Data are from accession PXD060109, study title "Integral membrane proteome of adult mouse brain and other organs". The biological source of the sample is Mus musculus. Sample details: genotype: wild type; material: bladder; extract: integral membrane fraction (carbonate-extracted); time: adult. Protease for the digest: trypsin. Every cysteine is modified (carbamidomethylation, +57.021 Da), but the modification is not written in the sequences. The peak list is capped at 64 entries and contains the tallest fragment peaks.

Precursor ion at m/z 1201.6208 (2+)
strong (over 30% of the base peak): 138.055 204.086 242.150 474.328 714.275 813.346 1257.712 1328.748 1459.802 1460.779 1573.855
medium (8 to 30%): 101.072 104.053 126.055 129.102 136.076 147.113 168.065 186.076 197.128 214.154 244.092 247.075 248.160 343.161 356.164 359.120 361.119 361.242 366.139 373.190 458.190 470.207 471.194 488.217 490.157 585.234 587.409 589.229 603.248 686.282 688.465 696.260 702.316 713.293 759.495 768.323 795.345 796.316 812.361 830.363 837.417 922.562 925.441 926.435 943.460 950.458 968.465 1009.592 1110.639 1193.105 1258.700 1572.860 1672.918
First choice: QLMDNEVLMAFTSYATIILTK
Match probability: 99%
PTMs: none
Formula: C108H176N24O33S2
Theoretical neutral mass: 2401.2273 Da
Mass error: -0.1 ppm
Explained intensity: 72%
Cleavages seen: 17 of 20
Protein match: Microsomal glutathione S-transferase 1 (Mgst1, Q91VS7)
Residues: 6-26
Order not shown by the fragments: Q1-L2, N5-V7
Marked peaks: 101.072 is a1, 104.053 is immonium M, 129.102 is y1-H2O, 136.076 is immonium Y, 147.113 is y1, 214.154 is a2, 242.150 is b2, 244.092 is int NE, 247.075 is int MD, 248.160 is y2, 343.161 is int NEV, 356.164 is b3-NH3, 359.120 is int DNE, 361.119 is int MDN, 361.242 is y3, 373.190 is b3, 458.190 is int DNEV, 470.207 is b4-H2O, 471.194 is b4-NH3, 474.328 is y4, 488.217 is b4, 490.157 is int MDNE, 585.234 is b5-NH3, 587.409 is y5, 688.465 is y6, 713.293 is b6-H2O, 714.275 is b6-NH3, 759.495 is y7, 812.361 is b7-H2O, 813.346 is b7-NH3, 830.363 is b7, 922.562 is y8, 925.441 is b8-H2O, 926.435 is b8-NH3, 943.460 is b8, 1009.592 is y9, 1110.639 is y10, 1193.105 is parent-NH3++, 1257.712 is y11, 1328.748 is y12, 1459.802 is y13, 1572.860 is y14, 1573.855 is y14 M+1